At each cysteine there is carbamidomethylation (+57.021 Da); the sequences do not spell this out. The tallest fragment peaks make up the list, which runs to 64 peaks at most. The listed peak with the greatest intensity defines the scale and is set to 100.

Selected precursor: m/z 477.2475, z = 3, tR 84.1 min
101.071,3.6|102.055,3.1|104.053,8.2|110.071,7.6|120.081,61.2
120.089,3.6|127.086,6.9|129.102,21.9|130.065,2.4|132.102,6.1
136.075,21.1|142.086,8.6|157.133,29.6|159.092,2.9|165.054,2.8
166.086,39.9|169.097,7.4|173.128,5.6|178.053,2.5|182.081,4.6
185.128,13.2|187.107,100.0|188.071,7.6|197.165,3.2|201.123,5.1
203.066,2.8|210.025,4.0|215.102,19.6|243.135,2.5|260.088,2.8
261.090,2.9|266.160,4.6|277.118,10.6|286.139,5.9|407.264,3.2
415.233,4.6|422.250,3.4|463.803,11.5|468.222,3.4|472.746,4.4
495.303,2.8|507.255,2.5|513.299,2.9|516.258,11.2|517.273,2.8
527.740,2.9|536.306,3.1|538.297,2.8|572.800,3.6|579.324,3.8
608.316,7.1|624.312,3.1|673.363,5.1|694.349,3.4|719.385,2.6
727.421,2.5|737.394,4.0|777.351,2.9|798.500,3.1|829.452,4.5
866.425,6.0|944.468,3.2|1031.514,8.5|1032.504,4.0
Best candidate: DVALSDGVHKIEF
Est. probability: 99%
PTMs: none | Error: -3.0 ppm | Protein: Fas apoptotic inhibitory molecule 1 (FAIM, Q9NVQ4) | Residues: 9-21 | Taxon: Homo sapiens | Neutral mass: 1428.721 Da | Order not shown by the fragments: D1-V2, G7-V8, K10-E12
Marked peaks:
y1	166.086
y4	536.306
y5	673.363
y7	829.452
y7(2+)	415.233
y8	944.468
y8(2+)	472.746
y9	1031.514
y9(2+)	516.258
y10(2+)	572.800
y11(2+)	608.316
b2	215.102
b3	286.139
y2-H2O	277.118
y9-H2O(2+)	507.255
b12-NH3(2+)	624.312
a2	187.107
internal-AL-CO	157.133
internal-LS-CO	173.128
internal-AL	185.128
internal-LS	201.123
internal-SD	203.066
internal-IE	243.135
internal-SDG	260.088
internal-HK	266.160
internal-GVHK	422.250
E immonium	102.055
H immonium	110.071
F immonium	120.081

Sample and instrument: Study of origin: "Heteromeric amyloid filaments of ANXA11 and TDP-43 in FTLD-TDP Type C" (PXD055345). The origin of the sample is Homo sapiens. Sample details: material: prefrontal cortex, sarkosyl-insoluble filament extract; clinical group: FTLD-TDP type C; extract: sarkosyl-insoluble, chymotrypsin digest; fraction: 2. The digestion used chymotrypsin. Instrument: Q Exactive Plus (fragmentation by HCD).